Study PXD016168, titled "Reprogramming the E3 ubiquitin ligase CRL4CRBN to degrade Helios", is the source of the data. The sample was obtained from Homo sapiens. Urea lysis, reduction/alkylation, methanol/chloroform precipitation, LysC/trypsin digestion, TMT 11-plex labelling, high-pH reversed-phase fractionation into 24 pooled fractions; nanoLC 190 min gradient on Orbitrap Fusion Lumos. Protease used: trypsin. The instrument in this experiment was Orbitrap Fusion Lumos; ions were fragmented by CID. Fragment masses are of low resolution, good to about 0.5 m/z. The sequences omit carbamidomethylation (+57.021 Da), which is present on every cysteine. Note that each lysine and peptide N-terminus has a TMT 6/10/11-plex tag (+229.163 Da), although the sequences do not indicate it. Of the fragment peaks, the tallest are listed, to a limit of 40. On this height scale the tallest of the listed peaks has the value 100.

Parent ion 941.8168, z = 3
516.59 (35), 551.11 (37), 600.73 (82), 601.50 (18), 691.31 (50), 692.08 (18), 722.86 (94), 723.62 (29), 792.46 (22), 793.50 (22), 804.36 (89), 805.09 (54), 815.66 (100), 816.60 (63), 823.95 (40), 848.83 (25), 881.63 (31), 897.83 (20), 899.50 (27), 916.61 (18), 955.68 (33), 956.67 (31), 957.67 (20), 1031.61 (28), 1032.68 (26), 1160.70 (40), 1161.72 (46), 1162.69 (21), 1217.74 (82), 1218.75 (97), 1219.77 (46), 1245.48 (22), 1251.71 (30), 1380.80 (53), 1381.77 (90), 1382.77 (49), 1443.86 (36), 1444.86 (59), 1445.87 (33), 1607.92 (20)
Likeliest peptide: EVSSADNVSVYPSVSEEPVENK (60%) / none of these (40%)
Fragment matches:
b11^2+: 691.31
y11^2+: 722.86
y12^2+: 804.36
y5: 815.66
y5 isotope: 816.60
b8: 1031.61
y8: 1160.70
b10: 1217.74
b11: 1380.80
y11: 1443.86